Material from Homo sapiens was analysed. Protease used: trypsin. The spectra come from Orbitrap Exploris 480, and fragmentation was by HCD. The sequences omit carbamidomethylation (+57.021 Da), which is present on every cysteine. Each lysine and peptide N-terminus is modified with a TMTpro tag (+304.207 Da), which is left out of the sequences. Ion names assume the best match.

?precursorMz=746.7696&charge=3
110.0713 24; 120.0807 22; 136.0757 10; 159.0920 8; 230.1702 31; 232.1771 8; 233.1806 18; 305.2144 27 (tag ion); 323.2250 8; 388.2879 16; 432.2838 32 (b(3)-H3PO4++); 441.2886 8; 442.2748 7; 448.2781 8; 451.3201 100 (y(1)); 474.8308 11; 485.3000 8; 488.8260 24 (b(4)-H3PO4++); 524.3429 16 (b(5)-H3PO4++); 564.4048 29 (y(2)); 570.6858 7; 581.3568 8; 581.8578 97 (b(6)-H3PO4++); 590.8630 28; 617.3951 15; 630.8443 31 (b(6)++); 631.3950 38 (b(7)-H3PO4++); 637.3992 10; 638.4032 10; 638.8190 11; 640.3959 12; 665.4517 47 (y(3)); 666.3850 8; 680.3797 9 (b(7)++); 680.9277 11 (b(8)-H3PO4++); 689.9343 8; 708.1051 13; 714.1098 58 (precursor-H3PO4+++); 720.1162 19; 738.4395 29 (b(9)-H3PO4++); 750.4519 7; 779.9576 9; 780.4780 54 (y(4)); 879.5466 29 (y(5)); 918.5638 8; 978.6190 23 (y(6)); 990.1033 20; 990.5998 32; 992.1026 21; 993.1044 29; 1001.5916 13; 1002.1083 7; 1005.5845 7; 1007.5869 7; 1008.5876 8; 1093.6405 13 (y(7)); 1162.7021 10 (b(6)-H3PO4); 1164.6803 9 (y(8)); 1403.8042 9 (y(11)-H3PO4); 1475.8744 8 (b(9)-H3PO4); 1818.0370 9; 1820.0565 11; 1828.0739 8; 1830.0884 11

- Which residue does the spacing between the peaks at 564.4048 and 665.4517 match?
  Spacing 101.0469 -> threonine (T), residue mass 101.0477.

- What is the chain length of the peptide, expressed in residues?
  12 amino acid residues.

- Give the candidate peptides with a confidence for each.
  {"KGS[+79.9663]LADVVDTLK": "99%"}

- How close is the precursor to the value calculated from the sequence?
  Calc. m/z 746.7691, error +0.7 ppm.

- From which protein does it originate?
  Transcription factor SOX-5 (SOX5, P35711), residues 136 to 147 (other genes whose proteins hold it: 1).

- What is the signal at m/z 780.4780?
  m/z 780.4780, ion y(4), the last 4 residues (DTLK), charge 1+.